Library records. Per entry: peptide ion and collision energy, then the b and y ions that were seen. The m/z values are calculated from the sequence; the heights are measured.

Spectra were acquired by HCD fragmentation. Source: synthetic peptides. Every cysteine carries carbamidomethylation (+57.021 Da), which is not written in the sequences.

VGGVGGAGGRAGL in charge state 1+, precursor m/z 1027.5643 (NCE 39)
132.102 (7%) [y1+]
157.097 (24%) [b2+]
189.123 (9%) [y2+]
214.119 (100%) [b3+]
260.160 (15%) [y3+]
313.187 (12%) [b4+]
370.208 (6%) [b5+]
416.262 (18%) [y4+]
427.230 (11%) [b6+]
473.283 (12%) [y5+]
498.267 (23%) [b7+]
530.305 (21%) [y6+]
555.289 (9%) [b8+]
601.342 (17%) [y7+]
612.310 (10%) [b9+]
658.363 (20%) [y8+]
715.385 (26%) [y9+]
768.411 (89%) [b10+]
814.453 (11%) [y10+]
839.448 (12%) [b11+]
871.474 (14%) [y11+]
896.470 (27%) [b12+]
928.496 (12%) [y12+]

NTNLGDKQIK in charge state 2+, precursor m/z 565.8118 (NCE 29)
147.113 (58%) [y1+]
216.098 (88%) [b2+]
260.197 (12%) [y2+]
330.141 (13%) [b3+]
443.225 (11%) [b4+]
458.267 (28%) [y8++]
508.790 (39%) [y9++]
516.350 (29%) [y4+]
688.399 (100%) [y6+]
801.483 (51%) [y7+]
871.427 (22%) [b8+]
915.526 (75%) [y8+]
984.511 (10%) [b9+]

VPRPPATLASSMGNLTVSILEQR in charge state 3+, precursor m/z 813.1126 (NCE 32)
175.119 (20%) [y1+]
303.178 (37%) [y2+]
353.230 (8%) [b3+]
360.214 (2%) [b7++]
416.756 (12%) [b8++]
432.220 (20%) [y3+]
452.274 (16%) [b9++]
495.790 (6%) [b10++]
529.814 (2%) [y9++]
539.306 (5%) [b11++]
545.304 (55%) [y4+]
604.826 (4%) [b12++]
618.372 (8%) [b6+]
633.337 (6%) [b13++]
658.388 (49%) [y5+]
690.359 (14%) [b14++]
719.420 (20%) [b7+]
724.382 (4%) [y13++]
745.420 (100%) [y6+]
746.901 (20%) [b15++]
797.424 (6%) [b16++]
832.504 (19%) [b8+]
844.489 (54%) [y7+]
890.475 (3%) [b18++]
903.541 (31%) [b9+]
945.536 (98%) [y8+]
990.573 (13%) [b10+]
1058.620 (20%) [y9+]
1077.605 (18%) [b11+]
1172.663 (16%) [y10+]
1208.646 (10%) [b12+]
1229.685 (48%) [y11+]
1265.667 (10%) [b13+]
1360.725 (7%) [y12+]
1379.710 (8%) [b14+]
1447.757 (4%) [y13+]
1534.789 (6%) [y14+]

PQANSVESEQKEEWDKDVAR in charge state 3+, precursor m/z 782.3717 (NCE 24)
175.119 (3%) [y1+]
226.119 (43%) [b2+]
297.156 (13%) [b3+]
345.224 (14%) [y3+]
411.199 (5%) [b4+]
445.230 (1%) [y7++]
460.251 (2%) [y4+]
498.231 (3%) [b5+]
574.273 (2%) [y9++]
588.346 (11%) [y5+]
597.299 (3%) [b6+]
638.320 (2%) [y10++]
664.310 (5%) [b12++]
702.349 (8%) [y11++]
703.373 (4%) [y6+]
726.342 (6%) [b7+]
728.831 (7%) [b13++]
766.871 (2%) [y12++]
810.387 (13%) [y13++]
821.871 (2%) [b14++]
874.908 (14%) [y14++]
879.384 (11%) [b15++]
924.442 (9%) [y15++]
942.416 (1%) [b9+]
943.432 (3%) [b16++]
967.958 (16%) [y16++]
1000.945 (8%) [b17++]
1018.495 (4%) [y8+]
1024.980 (25%) [y17++]
1060.498 (100%) [y18++]
1070.475 (2%) [b10+]
1085.998 (3%) [b19++]
1124.527 (13%) [y19++]
1147.538 (5%) [y9+]
1275.633 (2%) [y10+]

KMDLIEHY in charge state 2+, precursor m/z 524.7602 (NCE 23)
182.081 (14%) [y1+]
260.143 (10%) [b2+]
319.140 (31%) [y2+]
375.170 (12%) [b3+]
434.223 (100%) [b7++]
448.183 (18%) [y3+]
488.254 (6%) [b4+]
561.267 (12%) [y4+]
601.338 (10%) [b5+]
674.351 (16%) [y5+]
730.380 (29%) [b6+]
789.378 (47%) [y6+]
867.439 (14%) [b7+]
920.418 (67%) [y7+]

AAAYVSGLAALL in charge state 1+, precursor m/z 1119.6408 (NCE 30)
143.081 (6%) [b2+]
214.119 (34%) [b3+]
245.186 (6%) [y2+]
377.182 (57%) [b4+]
476.250 (43%) [b5+]
563.282 (32%) [b6+]
620.304 (34%) [b7+]
733.388 (100%) [b8+]
804.425 (81%) [b9+]
875.462 (47%) [b10+]

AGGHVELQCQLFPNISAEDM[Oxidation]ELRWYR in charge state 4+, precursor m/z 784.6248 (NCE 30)
175.119 (6%) [y1+]
323.146 (4%) [b4+]
332.674 (1%) [b7++]
396.704 (13%) [b8++]
422.215 (7%) [b5+]
476.719 (11%) [b9++]
524.262 (2%) [y3+]
535.266 (2%) [y7++]
540.748 (17%) [b10++]
551.257 (13%) [b6+]
592.779 (1%) [y8++]
597.290 (18%) [b11++]
599.286 (13%) [y14+++]
648.309 (6%) [y15+++]
657.301 (1%) [y9++]
664.341 (19%) [b7+]
692.819 (5%) [y10++]
736.335 (18%) [y11++]
792.400 (32%) [b8+]
792.877 (11%) [y12++]
849.899 (11%) [y13++]
898.425 (100%) [y14++]
952.431 (8%) [b9+]
971.959 (31%) [y15++]
1028.501 (14%) [y16++]
1069.525 (1%) [y7+]
1080.489 (14%) [b10+]
1193.573 (11%) [b11+]
1340.642 (6%) [b12+]

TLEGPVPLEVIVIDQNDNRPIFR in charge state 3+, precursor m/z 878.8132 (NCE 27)
215.139 (42%) [b2+]
344.182 (10%) [b3+]
401.203 (6%) [b4+]
401.738 (1%) [y6++]
580.302 (5%) [y9++]
597.324 (5%) [b6+]
694.357 (2%) [y11++]
743.892 (4%) [y12++]
800.434 (5%) [y13++]
802.468 (5%) [y6+]
807.461 (2%) [b8+]
849.968 (6%) [y14++]
914.489 (7%) [y15++]
971.031 (4%) [y16++]
1019.558 (100%) [y17++]
1069.092 (4%) [y18++]
1117.618 (36%) [y19++]
1146.129 (55%) [y20++]
1159.597 (4%) [y9+]
1210.650 (46%) [y21++]

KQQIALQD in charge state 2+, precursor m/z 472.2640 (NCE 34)
134.045 (30%) [y1+]
249.655 (5%) [b4++]
257.161 (9%) [b2+]
262.103 (37%) [y2+]
285.174 (21%) [b5++]
341.716 (2%) [b6++]
375.187 (6%) [y3+]
385.219 (21%) [b3+]
446.225 (2%) [y4+]
498.303 (37%) [b4+]
559.309 (2%) [y5+]
569.341 (100%) [b5+]
682.425 (44%) [b6+]
810.483 (2%) [b7+]

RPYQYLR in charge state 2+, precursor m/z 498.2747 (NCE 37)
175.119 (77%) [y1+]
288.203 (6%) [y2+]
417.224 (10%) [b3+]
420.224 (13%) [y6++]
451.266 (9%) [y3+]
545.283 (40%) [b4+]
579.325 (19%) [y4+]
708.346 (39%) [b5+]
742.388 (36%) [y5+]
821.430 (17%) [b6+]
839.441 (100%) [y6+]

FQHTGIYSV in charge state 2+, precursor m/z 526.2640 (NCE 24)
118.086 (24%) [y1+]
205.118 (100%) [y2+]
276.134 (4%) [b2+]
368.182 (21%) [y3+]
413.193 (6%) [b3+]
424.208 (7%) [b7++]
467.725 (26%) [b8++]
514.241 (5%) [b4+]
571.262 (7%) [b5+]
639.335 (2%) [y6+]
684.346 (54%) [b6+]
776.394 (4%) [y7+]
847.410 (77%) [b7+]
904.452 (1%) [y8+]
934.442 (29%) [b8+]

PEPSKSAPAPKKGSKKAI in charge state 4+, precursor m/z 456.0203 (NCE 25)
227.103 (25%) [b2+]
270.145 (2%) [b5++]
349.179 (9%) [b7++]
366.242 (4%) [y7++]
375.577 (19%) [y11+++]
406.900 (4%) [b12+++]
428.266 (2%) [y13+++]
478.816 (11%) [y9++]
499.975 (2%) [y15+++]
514.335 (4%) [y10++]
532.326 (100%) [y16+++]
539.282 (2%) [b5+]
540.314 (4%) [b16+++]
562.861 (33%) [y11++]
575.340 (5%) [y17+++]
598.380 (4%) [y12++]
603.382 (5%) [y6+]
641.896 (9%) [y13++]
705.943 (2%) [y14++]
749.459 (2%) [y15++]